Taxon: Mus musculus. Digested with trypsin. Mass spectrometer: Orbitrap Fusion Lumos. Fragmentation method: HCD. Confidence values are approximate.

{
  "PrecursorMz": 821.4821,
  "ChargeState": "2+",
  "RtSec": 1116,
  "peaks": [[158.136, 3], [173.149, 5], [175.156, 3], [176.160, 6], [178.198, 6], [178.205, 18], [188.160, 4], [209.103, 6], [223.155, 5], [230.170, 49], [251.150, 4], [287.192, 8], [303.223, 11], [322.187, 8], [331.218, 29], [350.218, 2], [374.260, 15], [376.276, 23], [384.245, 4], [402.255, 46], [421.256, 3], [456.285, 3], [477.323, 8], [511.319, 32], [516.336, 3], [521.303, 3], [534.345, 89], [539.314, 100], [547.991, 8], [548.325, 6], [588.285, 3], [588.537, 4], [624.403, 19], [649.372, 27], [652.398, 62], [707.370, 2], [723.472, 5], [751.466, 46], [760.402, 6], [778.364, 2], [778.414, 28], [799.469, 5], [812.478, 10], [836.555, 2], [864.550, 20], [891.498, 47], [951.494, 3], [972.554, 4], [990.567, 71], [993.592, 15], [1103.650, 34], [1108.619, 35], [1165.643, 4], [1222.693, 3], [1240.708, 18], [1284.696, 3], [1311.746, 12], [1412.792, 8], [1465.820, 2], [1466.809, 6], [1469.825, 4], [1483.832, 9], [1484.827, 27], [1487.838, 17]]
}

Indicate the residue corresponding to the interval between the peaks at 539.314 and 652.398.
Gap 113.084: leucine or isoleucine (L/I), residue mass 113.084.

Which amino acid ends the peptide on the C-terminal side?
Lysine, symbol K.

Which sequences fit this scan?
(tmt)-TAHIVLEDGTK(tmt) (prob. 99%)

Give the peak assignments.
mz,ion
209.10,internal AH
223.16,internal HI-CO
230.17,intact tag
251.15,internal HI
303.22,a1+
322.19,internal AHI
331.22,b1+
350.22,internal HIV
374.26,a2+
376.28,y1+
384.25,b2-H2O+
402.26,b2+
421.26,internal AHIV
477.32,y2+
511.32,a3+
516.34,y3-H2O+
521.30,b3-H2O+
534.35,y3+
539.31,b3+
624.40,a4+
649.37,y4+
652.40,b4+
723.47,a5+
751.47,b5+
760.40,y5-H2O+
778.41,y5+
812.48,prec-H2O++
836.56,a6+
864.55,b6+
891.50,y6+
972.55,y7-H2O+
990.57,y7+
993.59,b7+
1103.65,y8+
1108.62,b8+
1165.64,b9+
1222.69,y9-H2O+
1240.71,y9+
1311.75,y10+